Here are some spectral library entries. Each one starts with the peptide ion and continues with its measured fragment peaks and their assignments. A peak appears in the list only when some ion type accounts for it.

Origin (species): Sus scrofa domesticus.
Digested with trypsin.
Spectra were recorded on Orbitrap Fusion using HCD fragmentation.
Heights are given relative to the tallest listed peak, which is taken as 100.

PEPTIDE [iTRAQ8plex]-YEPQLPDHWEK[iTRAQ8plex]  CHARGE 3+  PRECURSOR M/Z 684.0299
110.072 65 immonium H
136.076 15 immonium Y
159.091 12 immonium W
226.119 42 internal-PQ
339.202 11 internal-PQL
350.146 17 internal-PDH
440.278 10 a1
451.314 54 y1
452.250 17 y4++
468.272 46 b1
549.281 7 y6-H2O++
558.292 9 y6++
562.345 12 y2-H2O
569.320 16 a2
580.358 37 y2
597.314 100 b2
694.368 8 b3
727.396 7 y9++
766.438 33 y3
794.429 12 a4
822.428 46 b4
903.498 15 y4
907.516 10 a5
935.506 25 b5
1018.515 7 y5
1115.571 18 y6
1147.583 12 b7
Reliability: 0.99

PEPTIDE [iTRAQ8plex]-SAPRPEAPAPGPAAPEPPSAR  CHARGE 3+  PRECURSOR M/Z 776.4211
155.082 12 internal-PG
169.097 14 internal-AP
175.119 19 y1
227.102 9 internal-PE
240.134 9 internal-APA
252.133 11 internal-PGP
305.210 11 tag ion
323.172 13 internal-PAPG
394.210 14 internal-PGPAA
430.243 6 y4
463.277 8 b2
471.767 13 b6++
507.286 8 b7++
510.268 19 y5-NH3
527.294 100 y5
555.812 11 b8++
591.331 11 b9++
668.367 15 b11++
668.868 15 b11++ isotope
752.412 18 b13++
753.391 51 y7
787.928 10 b14++
788.429 11 b14++ isotope
824.433 13 y8
895.459 9 y9
942.530 7 b6
992.511 9 y10
1146.590 16 y12
1153.655 31 a9
1181.654 23 b9
1314.673 6 y14
1335.726 10 b11
Reliability: 0.99

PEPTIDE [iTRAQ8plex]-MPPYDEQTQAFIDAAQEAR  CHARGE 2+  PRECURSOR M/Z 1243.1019
136.076 25 immonium Y
175.119 34 y1
246.156 18 y2
376.152 15 internal-PYD
408.255 30 a1
436.249 100 b1
473.201 24 internal-PPYD
645.330 72 y6
760.365 14 y7
873.446 12 y8
976.959 8 y17++
1020.505 13 y9
1025.474 33 y18++
1025.979 47 y18++ isotope
1091.550 15 y10
1320.654 18 y12
1448.711 9 y13
1577.739 10 y14
Reliability: 0.99